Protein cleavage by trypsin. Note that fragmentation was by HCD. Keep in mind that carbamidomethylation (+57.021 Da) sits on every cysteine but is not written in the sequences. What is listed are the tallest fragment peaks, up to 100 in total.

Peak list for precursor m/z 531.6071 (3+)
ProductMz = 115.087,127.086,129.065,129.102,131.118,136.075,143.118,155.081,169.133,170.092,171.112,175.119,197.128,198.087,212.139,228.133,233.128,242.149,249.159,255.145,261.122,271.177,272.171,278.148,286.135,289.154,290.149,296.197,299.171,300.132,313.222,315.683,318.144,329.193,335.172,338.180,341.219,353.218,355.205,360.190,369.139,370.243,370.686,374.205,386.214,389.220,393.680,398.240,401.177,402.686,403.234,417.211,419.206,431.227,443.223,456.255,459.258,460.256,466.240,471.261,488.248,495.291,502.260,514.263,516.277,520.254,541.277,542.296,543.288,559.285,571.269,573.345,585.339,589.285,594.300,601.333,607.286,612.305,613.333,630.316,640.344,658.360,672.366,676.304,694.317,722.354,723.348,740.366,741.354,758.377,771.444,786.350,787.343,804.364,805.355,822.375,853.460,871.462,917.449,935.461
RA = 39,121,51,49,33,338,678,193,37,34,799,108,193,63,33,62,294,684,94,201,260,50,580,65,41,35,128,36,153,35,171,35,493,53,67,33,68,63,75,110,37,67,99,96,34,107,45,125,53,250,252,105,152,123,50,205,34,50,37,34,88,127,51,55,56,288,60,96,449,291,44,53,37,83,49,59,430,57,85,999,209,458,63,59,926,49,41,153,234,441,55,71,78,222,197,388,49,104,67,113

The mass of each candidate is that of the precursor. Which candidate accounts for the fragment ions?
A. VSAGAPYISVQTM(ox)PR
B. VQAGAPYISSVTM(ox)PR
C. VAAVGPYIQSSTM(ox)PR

C

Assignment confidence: secure
Peak identities:
* 127.086 = internal GP-CO
* 136.075 = imm. Y
* 143.118 = a_2
* 155.081 = internal GP
* 171.112 = b_2
* 175.119 = y_1
* 228.133 = internal AVG
* 233.128 = internal PY-CO
* 242.149 = b_3
* 255.145 = y_2-NH3
* 261.122 = internal PY
* 272.171 = y_2
* 299.171 = internal AAVG
* 313.222 = a_4
* 318.144 = internal GPY
* 341.219 = b_4
* 355.205 = y_3-CH4SO
* 370.243 = a_5
* 374.205 = internal PYI
* 398.240 = b_5
* 402.686 = y_7-H2O++
* 417.211 = internal VGPY
* 419.206 = y_3
* 431.227 = internal GPYI
* 456.255 = y_4-CH4SO
* 495.291 = b_6
* 520.254 = y_4
* 543.288 = y_5-CH4SO
* 607.286 = y_5
* 630.316 = y_6-CH4SO
* 640.344 = b_7-H2O
* 658.360 = b_7
* 676.304 = y_6-H2O
* 694.317 = y_6
* 758.377 = y_7-CH4SO
* 771.444 = b_8
* 804.364 = y_7-H2O
* 805.355 = y_7-NH3
* 822.375 = y_7
* 871.462 = y_8-CH4SO
* 917.449 = y_8-H2O
* 935.461 = y_8